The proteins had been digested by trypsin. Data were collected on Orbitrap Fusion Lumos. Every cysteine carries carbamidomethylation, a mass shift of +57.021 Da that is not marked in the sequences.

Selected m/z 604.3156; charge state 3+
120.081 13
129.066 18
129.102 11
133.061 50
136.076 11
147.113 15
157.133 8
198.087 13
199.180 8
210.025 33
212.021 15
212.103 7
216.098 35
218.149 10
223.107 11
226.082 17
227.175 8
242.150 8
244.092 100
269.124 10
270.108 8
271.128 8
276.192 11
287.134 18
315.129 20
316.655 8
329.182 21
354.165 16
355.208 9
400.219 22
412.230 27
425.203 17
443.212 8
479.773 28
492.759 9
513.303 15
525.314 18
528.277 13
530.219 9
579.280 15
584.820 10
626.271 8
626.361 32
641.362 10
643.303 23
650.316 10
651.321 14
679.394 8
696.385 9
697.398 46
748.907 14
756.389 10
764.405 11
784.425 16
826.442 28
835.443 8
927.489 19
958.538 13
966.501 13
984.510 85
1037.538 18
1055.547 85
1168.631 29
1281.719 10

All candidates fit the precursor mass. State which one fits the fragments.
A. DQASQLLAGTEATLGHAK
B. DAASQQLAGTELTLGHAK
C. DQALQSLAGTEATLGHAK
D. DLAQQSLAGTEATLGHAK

Answer: A (DQASQLLAGTEATLGHAK).

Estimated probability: 0.99
Peak labels:
244.092 → b2
984.510 → y10
1055.547 → y11
697.398 → y7
216.098 → a2
626.361 → y6
1168.631 → y12
826.442 → y8
412.230 → y4
643.303 → b6
400.219 → int. ASQL
329.182 → int. SQL
315.129 → b3
927.489 → y9
525.314 → y5
1037.538 → y11-H2O
287.134 → a3
129.066 → int. AG
226.082 → b2-H2O
784.425 → y16++
147.113 → y1
748.907 → y15++
528.277 → y11++
966.501 → y10-H2O
129.102 → y1-H2O
756.389 → b7
584.820 → y12++
1281.719 → y13
641.362 → y13++
218.149 → y2
355.208 → y3
530.219 → b5
492.759 → y10++
696.385 → y14-H2O++
242.150 → int. QL
199.180 → int. LL-CO
626.271 → b6-NH3
227.175 → int. LL
679.394 → y7-H2O